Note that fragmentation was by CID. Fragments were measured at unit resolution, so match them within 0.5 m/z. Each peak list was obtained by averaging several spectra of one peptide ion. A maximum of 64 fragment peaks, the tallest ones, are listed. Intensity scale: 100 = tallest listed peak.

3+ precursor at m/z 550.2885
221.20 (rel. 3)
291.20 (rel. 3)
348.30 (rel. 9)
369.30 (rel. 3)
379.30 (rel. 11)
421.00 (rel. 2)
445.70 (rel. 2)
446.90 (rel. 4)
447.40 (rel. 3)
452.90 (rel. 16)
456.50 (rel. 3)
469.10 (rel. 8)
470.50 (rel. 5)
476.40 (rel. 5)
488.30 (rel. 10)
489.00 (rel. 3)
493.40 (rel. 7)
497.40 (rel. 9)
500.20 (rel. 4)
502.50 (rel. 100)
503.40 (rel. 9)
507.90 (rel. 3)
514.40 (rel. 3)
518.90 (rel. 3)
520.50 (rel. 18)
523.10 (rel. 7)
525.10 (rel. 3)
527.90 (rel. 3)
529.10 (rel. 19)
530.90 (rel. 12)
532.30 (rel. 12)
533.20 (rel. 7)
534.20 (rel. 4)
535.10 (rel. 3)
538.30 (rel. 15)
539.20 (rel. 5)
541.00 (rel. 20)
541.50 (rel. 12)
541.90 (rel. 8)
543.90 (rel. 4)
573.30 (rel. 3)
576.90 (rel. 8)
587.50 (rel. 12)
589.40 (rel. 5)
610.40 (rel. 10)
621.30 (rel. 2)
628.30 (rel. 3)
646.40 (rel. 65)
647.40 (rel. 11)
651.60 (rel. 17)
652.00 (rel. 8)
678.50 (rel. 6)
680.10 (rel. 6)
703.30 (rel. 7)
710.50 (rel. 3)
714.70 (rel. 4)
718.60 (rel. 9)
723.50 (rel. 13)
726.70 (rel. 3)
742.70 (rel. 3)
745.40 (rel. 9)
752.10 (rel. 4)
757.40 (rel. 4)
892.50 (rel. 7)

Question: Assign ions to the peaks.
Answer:
291.20: y3
348.30: y4
476.40: y5
589.40: y6
646.40: y7
745.40: y8
892.50: y9
446.90: y9^2
520.50: y10^2
576.90: y11^2
718.60: y14^2
497.40: b5
610.40: b6
757.40: b7
379.30: b7^2
452.90: b8^2
502.50: b9^2
530.90: b10^2
587.50: b11^2
651.60: b12^2
723.50: b14^2
752.10: b15^2
647.40: y7 M+1

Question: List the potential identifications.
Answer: GRPSVIM(+15.99)M(+15.99)VGLQGSGK
Confidence: 99%
Alternative assignments: n/a

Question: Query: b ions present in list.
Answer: b5, b6, b7, b8, b9, b10, b11, b12, b14 and b15.

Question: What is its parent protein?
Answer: Signal recognition particle subunit SRP54 (srp54, P21565), residues 99 to 114.

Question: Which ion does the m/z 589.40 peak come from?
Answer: m/z: 589.40 | Ion: y6 | Description: the last 6 residues (LQGSGK), charge 1+